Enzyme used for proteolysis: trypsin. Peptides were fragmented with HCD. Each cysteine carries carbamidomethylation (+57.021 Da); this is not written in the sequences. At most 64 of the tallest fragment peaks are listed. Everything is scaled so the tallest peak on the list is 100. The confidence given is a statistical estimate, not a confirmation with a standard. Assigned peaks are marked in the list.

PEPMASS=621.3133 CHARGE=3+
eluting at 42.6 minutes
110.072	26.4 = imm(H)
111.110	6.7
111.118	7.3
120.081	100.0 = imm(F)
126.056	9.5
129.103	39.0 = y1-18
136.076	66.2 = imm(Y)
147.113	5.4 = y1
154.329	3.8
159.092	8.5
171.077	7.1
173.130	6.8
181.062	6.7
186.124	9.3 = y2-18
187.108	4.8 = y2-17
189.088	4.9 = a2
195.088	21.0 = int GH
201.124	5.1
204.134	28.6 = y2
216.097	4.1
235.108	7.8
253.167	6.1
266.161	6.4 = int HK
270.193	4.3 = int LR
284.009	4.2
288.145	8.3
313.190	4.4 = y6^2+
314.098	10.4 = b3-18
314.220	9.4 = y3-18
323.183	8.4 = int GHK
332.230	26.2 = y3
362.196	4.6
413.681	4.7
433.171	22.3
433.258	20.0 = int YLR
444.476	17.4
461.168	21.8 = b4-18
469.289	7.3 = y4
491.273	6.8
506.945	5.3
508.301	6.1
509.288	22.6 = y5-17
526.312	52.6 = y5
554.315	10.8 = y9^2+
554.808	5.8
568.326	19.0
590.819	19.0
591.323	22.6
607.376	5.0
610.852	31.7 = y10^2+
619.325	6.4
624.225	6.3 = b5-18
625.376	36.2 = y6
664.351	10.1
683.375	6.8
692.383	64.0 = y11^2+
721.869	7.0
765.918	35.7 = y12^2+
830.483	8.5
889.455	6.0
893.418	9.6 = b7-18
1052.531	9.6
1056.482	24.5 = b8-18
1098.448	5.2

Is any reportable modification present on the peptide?
No, none.

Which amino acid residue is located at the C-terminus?
K = lysine.

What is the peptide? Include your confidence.
ESDFYLRYYVGHKGK (almost certain, 99%)